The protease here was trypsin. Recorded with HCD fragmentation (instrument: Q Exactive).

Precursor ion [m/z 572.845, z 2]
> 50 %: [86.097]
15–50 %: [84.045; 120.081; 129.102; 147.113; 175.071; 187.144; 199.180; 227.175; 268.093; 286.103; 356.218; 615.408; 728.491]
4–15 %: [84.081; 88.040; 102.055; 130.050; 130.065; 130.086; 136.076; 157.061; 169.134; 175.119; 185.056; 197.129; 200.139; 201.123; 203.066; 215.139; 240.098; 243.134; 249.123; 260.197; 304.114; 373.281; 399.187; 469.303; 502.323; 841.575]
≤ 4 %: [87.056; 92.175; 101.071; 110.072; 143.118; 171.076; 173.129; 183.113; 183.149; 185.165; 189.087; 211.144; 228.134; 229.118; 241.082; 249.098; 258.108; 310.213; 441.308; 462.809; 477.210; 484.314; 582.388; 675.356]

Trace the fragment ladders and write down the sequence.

The uncharged mass of the precursor at m/z 572.845 (2+) is 1143.675 Da.

Reading the y ions from the C-terminus, with water plus a proton (19.018) as the start:
y1 147.113: +128.095 = K
y2 260.197: +113.084 = L/I
y3 373.281: +113.084 = L/I
y4 502.323: +129.042 = E
y5 615.408: +113.085 = L/I
y6 728.491: +113.083 = L/I
y7 841.575: +113.084 = L/I
From the final y ion to the whole peptide (MH+): 303.11 = an unassigned stretch

b series, reading in from the N-terminus, initial value a proton (1.007):
b2 203.066: +202.059 = a gap that may be A + M, or D + S (this step gives no order)
b3 304.114: +101.048 = T

Combined: <gap 202.059>TLLLELLK. These steps give only the mass of each gap. L stands for leucine or isoleucine, which have the same mass.

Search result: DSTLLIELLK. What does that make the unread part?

DS weighs 202.059, for the gap of 202.059.
Total: 1143.675 Da calculated, 1143.675 Da from the precursor.

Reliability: firm
Peak annotations: 147.113 [y1], 260.197 [y2], 373.281 [y3], 502.323 [y4], 615.408 [y5], 728.491 [y6], 841.575 [y7], 203.066 [b2], 304.114 [b3], 129.102 [y1-18], 130.086 [y1-17], 484.314 [y4-18], 462.809 [y8-18^2], 185.056 [b2-18], 286.103 [b3-18], 399.187 [b4-18], 88.040 [a1], 175.071 [a2], 171.076 [int ST-18], 187.144 [int TL-28], 189.087 [int ST], 197.129 [int TL-18], 199.180 [int LL-28], 215.139 [int TL], 227.175 [int LL], 243.134 [int IE], 356.218 [int LIE], 441.308 [int TLLI], 469.303 [int LLIE], 84.045 [imm(E-18)], 84.081 [imm(K-17)], 86.097 [imm(L/I)], 102.055 [imm(E)]